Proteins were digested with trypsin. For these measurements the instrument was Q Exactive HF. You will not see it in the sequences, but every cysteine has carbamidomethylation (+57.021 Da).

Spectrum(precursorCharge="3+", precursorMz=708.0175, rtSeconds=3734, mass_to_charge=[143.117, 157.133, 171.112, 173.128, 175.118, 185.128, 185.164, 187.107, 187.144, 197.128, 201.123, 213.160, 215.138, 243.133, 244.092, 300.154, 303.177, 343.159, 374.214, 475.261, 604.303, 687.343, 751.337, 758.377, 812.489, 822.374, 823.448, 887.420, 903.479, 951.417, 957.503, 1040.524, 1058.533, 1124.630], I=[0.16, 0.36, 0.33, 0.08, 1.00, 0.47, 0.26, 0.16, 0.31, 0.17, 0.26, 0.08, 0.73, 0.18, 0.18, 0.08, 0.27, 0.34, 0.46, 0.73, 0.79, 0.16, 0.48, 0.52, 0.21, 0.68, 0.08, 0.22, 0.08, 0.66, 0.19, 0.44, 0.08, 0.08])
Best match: VN[Deamidated]QIGTLTETLEAM[Oxidation]Q[Deamidated]TAQR
Assignment confidence: 75%
Lower-ranked matches: VNQ[Deamidated]IGTLTETLEAM[Oxidation]Q[Deamidated]TAQR 20%
Localization is not certain.
Assigned peaks for the leading candidate: internal-IG-CO (143.117), internal-IG (171.112), y1 (175.118), a2 (187.107), internal-TL-CO (187.144), internal-TL-H2O (197.128), internal-TL (215.138), internal-LE (243.133), internal-N[Deamidated]Q (244.092), y2 (303.177), b3 (343.159), y3 (374.214), y4 (475.261), y5 (604.303), y6-CH4SO (687.343), y6 (751.337), y7-CH4SO (758.377), y7 (822.374), y8-CH4SO (887.420), y8 (951.417), b10-H2O (1040.524), b10 (1058.533)